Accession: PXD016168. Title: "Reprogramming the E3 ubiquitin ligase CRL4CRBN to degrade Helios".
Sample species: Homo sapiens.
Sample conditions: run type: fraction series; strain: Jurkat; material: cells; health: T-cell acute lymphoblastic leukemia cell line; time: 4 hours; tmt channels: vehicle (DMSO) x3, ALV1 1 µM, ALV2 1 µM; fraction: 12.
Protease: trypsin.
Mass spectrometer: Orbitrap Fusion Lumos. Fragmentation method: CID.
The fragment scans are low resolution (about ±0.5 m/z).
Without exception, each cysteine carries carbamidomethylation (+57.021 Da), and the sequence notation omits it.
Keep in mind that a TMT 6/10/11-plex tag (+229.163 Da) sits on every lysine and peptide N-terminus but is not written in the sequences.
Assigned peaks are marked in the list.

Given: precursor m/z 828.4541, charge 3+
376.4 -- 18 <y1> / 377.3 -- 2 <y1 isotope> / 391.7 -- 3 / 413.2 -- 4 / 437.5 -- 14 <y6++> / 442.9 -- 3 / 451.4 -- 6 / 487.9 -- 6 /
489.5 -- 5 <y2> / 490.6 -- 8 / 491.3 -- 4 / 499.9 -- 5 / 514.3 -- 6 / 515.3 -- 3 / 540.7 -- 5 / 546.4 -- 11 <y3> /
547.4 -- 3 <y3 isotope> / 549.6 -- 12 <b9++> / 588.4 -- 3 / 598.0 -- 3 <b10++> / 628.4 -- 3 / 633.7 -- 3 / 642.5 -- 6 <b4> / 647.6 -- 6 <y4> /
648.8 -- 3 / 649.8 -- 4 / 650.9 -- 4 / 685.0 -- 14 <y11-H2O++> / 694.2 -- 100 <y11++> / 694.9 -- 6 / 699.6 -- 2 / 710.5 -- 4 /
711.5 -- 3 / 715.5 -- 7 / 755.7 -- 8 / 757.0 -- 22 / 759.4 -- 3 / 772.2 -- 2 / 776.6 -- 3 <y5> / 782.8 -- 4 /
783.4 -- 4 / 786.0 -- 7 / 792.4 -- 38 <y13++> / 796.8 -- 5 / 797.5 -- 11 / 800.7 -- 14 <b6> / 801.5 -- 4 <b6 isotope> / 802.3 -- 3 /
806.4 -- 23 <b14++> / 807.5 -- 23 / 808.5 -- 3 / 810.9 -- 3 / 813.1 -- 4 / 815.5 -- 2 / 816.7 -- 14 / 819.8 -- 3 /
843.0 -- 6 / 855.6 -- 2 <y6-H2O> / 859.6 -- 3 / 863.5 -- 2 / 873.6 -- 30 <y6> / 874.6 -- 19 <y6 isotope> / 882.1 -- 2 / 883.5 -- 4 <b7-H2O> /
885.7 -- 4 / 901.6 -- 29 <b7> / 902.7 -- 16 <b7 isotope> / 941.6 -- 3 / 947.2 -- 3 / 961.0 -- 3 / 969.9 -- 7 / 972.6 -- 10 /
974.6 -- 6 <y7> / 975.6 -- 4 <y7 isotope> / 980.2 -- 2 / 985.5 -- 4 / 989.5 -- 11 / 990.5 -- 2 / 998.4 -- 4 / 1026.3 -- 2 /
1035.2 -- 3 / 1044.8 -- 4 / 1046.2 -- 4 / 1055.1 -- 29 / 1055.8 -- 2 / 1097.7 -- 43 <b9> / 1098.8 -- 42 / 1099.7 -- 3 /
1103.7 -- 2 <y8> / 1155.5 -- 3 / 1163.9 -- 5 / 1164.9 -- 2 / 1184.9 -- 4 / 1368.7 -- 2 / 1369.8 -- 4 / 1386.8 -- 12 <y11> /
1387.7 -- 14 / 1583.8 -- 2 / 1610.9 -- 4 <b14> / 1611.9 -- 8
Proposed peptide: MPALSATPVPADETPETGLK (confident)
Modifications: only the fixed ones
Monoisotopic mass: 2482.3395 Da
Protein's organism: Homo sapiens
Observed mass: 2482.340 Da